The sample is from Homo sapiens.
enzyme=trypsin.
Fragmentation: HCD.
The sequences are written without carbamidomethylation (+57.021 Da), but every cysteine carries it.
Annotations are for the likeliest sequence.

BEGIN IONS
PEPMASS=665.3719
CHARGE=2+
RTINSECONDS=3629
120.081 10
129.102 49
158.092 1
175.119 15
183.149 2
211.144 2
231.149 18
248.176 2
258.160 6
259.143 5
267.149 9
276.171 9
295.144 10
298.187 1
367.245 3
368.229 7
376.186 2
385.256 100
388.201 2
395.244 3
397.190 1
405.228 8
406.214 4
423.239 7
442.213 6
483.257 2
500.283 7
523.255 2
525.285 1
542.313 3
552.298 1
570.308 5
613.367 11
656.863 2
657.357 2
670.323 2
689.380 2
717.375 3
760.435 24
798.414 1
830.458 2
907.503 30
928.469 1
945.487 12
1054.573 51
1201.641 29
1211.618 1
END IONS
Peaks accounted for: 385.256 (y(3)), 1054.573 (y(8)), 907.503 (y(7)), 1201.641 (y(9)), 760.435 (y(6)), 175.119 (y(1)), 945.487 (b(7)), 613.367 (y(5)), 120.081 (Imm-F), 295.144 (internal-FF), 267.149 (internal-FF-28), 276.171 (b(2)), 405.228 (b(3)-18), 423.239 (b(3)), 368.229 (y(3)-17), 500.283 (y(4)), 442.213 (internal-FFF), 258.160 (b(2)-18), 570.308 (b(4)), 259.143 (b(2)-17), 406.214 (b(3)-17), 395.244 (a(3)), 542.313 (a(4)), 367.245 (y(3)-18), 717.375 (b(5)), 830.458 (b(6)), 689.380 (a(5)), 483.257 (y(4)-17), 248.176 (a(2)), 211.144 (internal-PL), 523.255 (internal-FFLD), 656.863 (precursor-17^2+), 183.149 (internal-PL-28), 376.186 (internal-FLD), 552.298 (b(4)-18), 928.469 (b(7)-17), 158.092 (y(1)-17)
Candidates, best first:
1. KFFFFLDPLR | 0.99
PTMs: none; Formula: C69H96N14O13; Theoretical neutral mass: 1328.7281 Da; Precursor mass error: +0.8 ppm; Cleavages seen: 8 of 9; Species: Homo sapiens; Residues the ladder does not order: P8-L9